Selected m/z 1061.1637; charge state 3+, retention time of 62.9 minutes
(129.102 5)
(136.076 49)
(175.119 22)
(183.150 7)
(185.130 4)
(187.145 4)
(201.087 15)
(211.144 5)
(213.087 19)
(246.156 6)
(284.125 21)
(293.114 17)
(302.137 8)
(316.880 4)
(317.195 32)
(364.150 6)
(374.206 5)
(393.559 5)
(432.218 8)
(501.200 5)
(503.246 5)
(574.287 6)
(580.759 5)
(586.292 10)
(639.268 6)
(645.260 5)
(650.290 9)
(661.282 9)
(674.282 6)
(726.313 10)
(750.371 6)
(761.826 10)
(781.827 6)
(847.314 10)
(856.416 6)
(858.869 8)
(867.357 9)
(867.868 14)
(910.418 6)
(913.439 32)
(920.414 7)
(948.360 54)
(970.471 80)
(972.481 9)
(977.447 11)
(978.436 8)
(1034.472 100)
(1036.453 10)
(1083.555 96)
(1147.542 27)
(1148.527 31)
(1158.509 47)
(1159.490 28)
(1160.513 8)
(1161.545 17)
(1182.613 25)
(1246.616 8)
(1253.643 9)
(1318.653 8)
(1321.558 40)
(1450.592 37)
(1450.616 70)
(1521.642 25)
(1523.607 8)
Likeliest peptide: AYDASHSDTPLYEAETLAVIGGGNVAM(ox)DAAR 99%
Formula: C135H209N37O50S | Calculated monoisotopic mass: 3180.4670 Da | Mass error: +0.7 ppm | Explained intensity: 70% | From protein: Oxidoreductase (gltA, S5ZM04) | Position in protein: 310-340 | Precursor neutral mass: 3180.469 Da | Order not shown by the fragments: A1-H6, S7-D8, P10-L11, E15-A18, G23-V25, A26-M27
Marked peaks: [(1034.472, "y11"), (1083.555, "y12-CH4SO"), (970.471, "y11-CH4SO"), (1450.616, "b13"), (948.360, "b9"), (136.076, "Imm-Y"), (1158.509, "b11"), (1321.558, "b12"), (317.195, "y3"), (1147.542, "y12"), (1521.642, "b14"), (1182.613, "y13-CH4SO"), (175.119, "y1"), (293.114, "int YE"), (201.087, "int EA"), (977.447, "y10"), (847.314, "b8"), (586.292, "y6-CH4SO"), (650.290, "y6"), (867.357, "b16-H2O²⁺"), (661.282, "b12²⁺"), (432.218, "y4"), (1246.616, "y13"), (920.414, "y9"), (183.150, "int PL-CO"), (364.150, "int YEA"), (246.156, "y2"), (574.287, "y12²⁺"), (374.206, "int PLY"), (645.260, "b6"), (211.144, "int PL"), (503.246, "int PLYE"), (185.130, "int LA")]

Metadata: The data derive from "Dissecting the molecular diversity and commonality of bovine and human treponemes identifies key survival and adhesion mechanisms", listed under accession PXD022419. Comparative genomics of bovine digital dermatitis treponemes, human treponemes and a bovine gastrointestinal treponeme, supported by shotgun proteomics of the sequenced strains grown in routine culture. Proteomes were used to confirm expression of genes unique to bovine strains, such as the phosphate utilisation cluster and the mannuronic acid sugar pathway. Sample conditions: organism: Treponema pedis; material: cell pellet. Cleaved with trypsin. Spectra were acquired on Q Exactive.